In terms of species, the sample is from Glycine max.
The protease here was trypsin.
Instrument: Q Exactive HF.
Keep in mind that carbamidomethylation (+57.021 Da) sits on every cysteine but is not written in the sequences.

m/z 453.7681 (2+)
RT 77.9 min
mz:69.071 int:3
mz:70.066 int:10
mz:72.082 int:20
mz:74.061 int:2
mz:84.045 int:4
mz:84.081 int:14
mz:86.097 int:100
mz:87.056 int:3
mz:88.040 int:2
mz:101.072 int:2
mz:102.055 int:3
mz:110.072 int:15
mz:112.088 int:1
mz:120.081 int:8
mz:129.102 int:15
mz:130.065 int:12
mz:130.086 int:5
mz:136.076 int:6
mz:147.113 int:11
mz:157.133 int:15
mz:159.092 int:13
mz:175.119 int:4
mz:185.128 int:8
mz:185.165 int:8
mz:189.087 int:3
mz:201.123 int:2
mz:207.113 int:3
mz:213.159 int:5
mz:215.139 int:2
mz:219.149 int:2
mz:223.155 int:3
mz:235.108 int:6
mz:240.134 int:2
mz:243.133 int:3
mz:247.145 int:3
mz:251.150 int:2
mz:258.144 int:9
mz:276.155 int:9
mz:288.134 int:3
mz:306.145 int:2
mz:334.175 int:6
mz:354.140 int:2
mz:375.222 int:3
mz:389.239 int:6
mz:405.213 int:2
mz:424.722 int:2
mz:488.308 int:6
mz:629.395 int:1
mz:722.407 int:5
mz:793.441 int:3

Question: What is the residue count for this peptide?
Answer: The peptide has 8 residues.

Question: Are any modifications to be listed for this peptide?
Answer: No reportable modification.

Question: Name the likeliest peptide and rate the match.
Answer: IASFVLEK (99%)

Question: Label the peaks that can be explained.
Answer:
V immonium: 72.082
E-H2O immonium: 84.045
K-NH3 immonium: 84.081
L/I immonium: 86.097
E immonium: 102.055
F immonium: 120.081
y1-H2O: 129.102
y1-NH3: 130.086
y1: 147.113
a2: 157.133
b2: 185.128
internal-VL-CO: 185.165
internal-SF-CO: 207.113
internal-VL: 213.159
internal-LE-CO: 215.139
internal-FV-CO: 219.149
internal-SF: 235.108
internal-LE: 243.133
internal-FV: 247.145
y2-H2O: 258.144
y2: 276.155
internal-ASF-H2O: 288.134
internal-ASF: 306.145
internal-SFV: 334.175
y3: 389.239
internal-ASFV: 405.213
y4: 488.308
y6: 722.407
y7: 793.441

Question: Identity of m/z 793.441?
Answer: m/z 793.441 = y7; the last 7 residues (ASFVLEK), charge 1+.

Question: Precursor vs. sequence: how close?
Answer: The theoretical value, m/z 453.7684, yields a relative error of -0.6 ppm.

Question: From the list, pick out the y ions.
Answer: y1, y2, y3, y4, y6 and y7.